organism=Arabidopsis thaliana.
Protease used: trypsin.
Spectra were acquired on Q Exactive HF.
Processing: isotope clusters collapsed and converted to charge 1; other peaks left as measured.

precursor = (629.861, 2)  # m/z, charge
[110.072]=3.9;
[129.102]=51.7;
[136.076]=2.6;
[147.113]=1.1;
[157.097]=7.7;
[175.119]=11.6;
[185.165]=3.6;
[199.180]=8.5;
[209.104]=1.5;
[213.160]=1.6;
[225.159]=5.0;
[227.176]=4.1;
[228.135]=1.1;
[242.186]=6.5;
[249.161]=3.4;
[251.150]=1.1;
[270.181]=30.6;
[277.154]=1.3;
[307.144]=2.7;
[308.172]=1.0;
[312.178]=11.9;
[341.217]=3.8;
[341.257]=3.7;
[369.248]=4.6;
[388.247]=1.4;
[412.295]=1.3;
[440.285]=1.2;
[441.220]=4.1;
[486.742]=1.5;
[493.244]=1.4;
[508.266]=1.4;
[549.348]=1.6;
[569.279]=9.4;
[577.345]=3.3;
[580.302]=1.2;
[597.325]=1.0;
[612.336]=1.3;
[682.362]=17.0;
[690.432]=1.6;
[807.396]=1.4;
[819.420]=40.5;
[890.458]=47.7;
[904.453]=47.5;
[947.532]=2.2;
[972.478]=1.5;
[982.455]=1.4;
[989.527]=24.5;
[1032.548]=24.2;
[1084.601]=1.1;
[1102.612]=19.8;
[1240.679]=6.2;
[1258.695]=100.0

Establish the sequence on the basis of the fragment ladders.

For precursor m/z 629.861 and charge 2+: neutral mass 1257.707 Da.

The y ladder begins at 19.018 (water plus a proton) and is read from the C-terminus:
y1 175.119: +156.101 = R
y2 312.178: +137.059 = H
y3 441.220: +129.042 = E
y4 569.279: +128.059 = Q
y5 682.362: +113.083 = L/I
y6 819.420: +137.058 = H
y7 890.458: +71.038 = A
y8 989.527: +99.069 = V
y9 1102.612: +113.085 = L/I
Whole peptide (MH+) minus the last y ion: 156.10 = a gap consistent with R, or G + V

b series, read from the N-terminus, beginning at a proton (1.007):
b? 157.097: +156.090 = a gap consistent with R, or G + V
b? 270.181: +113.084 = L/I
b? 369.248: +99.067 = V
b? 440.285: +71.037 = A
b? 577.345: +137.060 = H
b? 690.432: +113.087 = L/I
b? 947.532: +257.100 = a gap consistent with A + W, or C(+57.02) + P, or E + Q
From the final b ion to the whole peptide (MH+ minus water): 293.17 = a gap consistent with H + R

Partial sequence: [156.090]LVAHLQEHR. Read L as L or I.

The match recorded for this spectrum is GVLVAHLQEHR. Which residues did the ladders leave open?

Gap 156.090 -> GV (156.090)
Total: 1257.694 Da calculated, 1257.707 Da from the precursor.

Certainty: very likely
Fragment matches:
- 110.07: immonium H
- 129.10: a2
- 157.10: b2
- 175.12: y1
- 185.17: int(VL-CO)
- 209.10: int(AH)
- 213.16: int(VL)
- 242.19: a3
- 251.15: int(HL)
- 270.18: b3
- 308.17: int(VAH)
- 312.18: y2
- 341.26: a4
- 369.25: b4
- 412.30: a5
- 440.29: b5
- 441.22: y3
- 549.35: a6
- 569.28: y4
- 577.35: b6
- 682.36: y5
- 690.43: b7
- 819.42: y6
- 890.46: y7
- 947.53: b9
- 989.53: y8
- 1102.61: y9
- 1258.70: precursor